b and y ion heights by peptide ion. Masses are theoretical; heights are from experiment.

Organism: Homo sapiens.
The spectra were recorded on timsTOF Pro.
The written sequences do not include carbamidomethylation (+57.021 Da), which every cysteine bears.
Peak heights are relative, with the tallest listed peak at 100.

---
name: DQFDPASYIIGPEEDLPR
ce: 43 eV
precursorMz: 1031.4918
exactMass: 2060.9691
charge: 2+
mz_array: [391.161,506.188,758.368,761.310,855.421,912.442,924.373,1025.526,1037.457]
intensity_array: [91.4,59.0,82.9,68.6,86.7,100.0,53.3,76.2,89.5]
assignment: ["b3","b4","y6","b7","y7","y8","b8","y9","b9"]

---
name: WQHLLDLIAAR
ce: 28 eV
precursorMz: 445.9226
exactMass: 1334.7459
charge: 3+
mz_array: [246.156,317.193,430.277,452.204,543.361,565.288,658.388,771.472,793.399,884.556,906.483]
intensity_array: [62.3,100.0,65.4,68.5,50.0,68.5,37.7,67.7,47.7,83.1,85.4]
assignment: ["y2","y3","y4","b3","y5","b4","y6","y7","b6","y8","b7"]

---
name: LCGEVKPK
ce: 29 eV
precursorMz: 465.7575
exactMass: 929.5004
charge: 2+
mz_array: [244.166,372.261,460.186,559.254,657.393,817.424]
intensity_array: [58.3,70.8,55.0,57.6,100.0,37.7]
assignment: ["y2","y3","b4","b5","y6","y7"]

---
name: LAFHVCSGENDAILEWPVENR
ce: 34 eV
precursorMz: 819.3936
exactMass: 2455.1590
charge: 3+
mz_array: [400.706,418.204,568.324,614.326,615.764,651.283,707.825,728.355,800.405,815.387,872.408,929.448,1001.451,1042.532,1115.494,1155.616,1230.521,1301.558,1414.642,1527.726]
intensity_array: [73.3,36.9,28.2,100.0,43.6,73.3,39.5,37.4,54.9,27.2,24.6,47.2,22.0,41.5,41.0,26.7,28.7,21.5,69.7,35.9]
assignment: ["y6^2+","y3","b5","y5","b11^2+","b12^2+","b13^2+","b6","y6","b7","b8","y7","b9","y8","b10","y9","b11","b12","b13","b14"]

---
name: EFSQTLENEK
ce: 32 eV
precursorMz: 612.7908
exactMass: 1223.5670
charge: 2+
mz_array: [519.241,632.325,733.373,861.431,948.463]
intensity_array: [60.3,52.8,49.7,100.0,27.3]
assignment: ["y4","y5","y6","y7","y8"]

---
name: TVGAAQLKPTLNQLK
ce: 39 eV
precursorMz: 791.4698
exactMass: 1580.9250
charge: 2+
mz_array: [329.182,528.278,641.362,813.483,941.578,1054.662,1381.816]
intensity_array: [100.0,49.4,34.6,61.5,60.3,41.7,15.4]
assignment: ["b4","b6","b7","y7","y8","y9","y13"]

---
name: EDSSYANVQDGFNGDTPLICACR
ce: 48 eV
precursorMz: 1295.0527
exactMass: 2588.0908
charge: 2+
mz_array: [406.187,566.217,582.204,653.241,679.301,792.385,866.353,889.438,990.486,1162.534]
intensity_array: [46.7,56.7,49.3,82.7,80.7,62.6,100.0,47.3,42.0,27.3]
assignment: ["y3","y4","b5","b6","y5","y6","b8","y7","y8","y10"]

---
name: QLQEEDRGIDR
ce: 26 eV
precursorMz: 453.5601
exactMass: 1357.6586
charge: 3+
mz_array: [242.150,430.715,460.251,495.236,559.265,592.781,615.807]
intensity_array: [100.0,62.4,56.4,54.3,52.1,55.9,57.0]
assignment: ["b2","y7^2+","y4","y8^2+","y9^2+","b10^2+","y10^2+"]

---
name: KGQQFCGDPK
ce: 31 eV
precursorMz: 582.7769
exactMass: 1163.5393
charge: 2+
mz_array: [244.166,576.245,723.313,851.372,921.388,1036.452]
intensity_array: [36.2,52.3,65.4,43.1,53.9,100.0]
assignment: ["y2","y5","y6","y7","b8","y9"]

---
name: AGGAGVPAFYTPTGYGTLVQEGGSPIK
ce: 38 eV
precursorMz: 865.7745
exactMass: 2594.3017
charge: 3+
mz_array: [257.124,314.146,357.250,413.214,457.751,558.325,564.817,687.367,802.420,815.426,852.944,914.494,992.484,1027.578,1092.055,1185.647,1247.605,1348.711]
intensity_array: [35.7,54.0,56.3,77.8,69.0,40.5,88.9,54.8,54.8,55.6,58.0,88.1,53.2,38.9,93.7,24.6,51.6,100.0]
assignment: ["b4","b5","y3","b6","y9^2+","y6","y11^2+","y7","y16^2+","y8","y17^2+","y9","b11","y10","y21^2+","y12","b14","y13"]

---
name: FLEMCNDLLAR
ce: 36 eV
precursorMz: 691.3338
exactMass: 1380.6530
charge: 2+
mz_array: [261.160,359.240,390.202,472.324,587.351,681.273,701.394,861.425,910.343,992.465,1121.508,1234.592]
intensity_array: [41.3,56.6,50.9,20.2,32.2,34.6,44.6,100.0,21.1,75.9,46.4,13.3]
assignment: ["b2","y3","b3","y4","y5","b5","y6","y7","b7","y8","y9","y10"]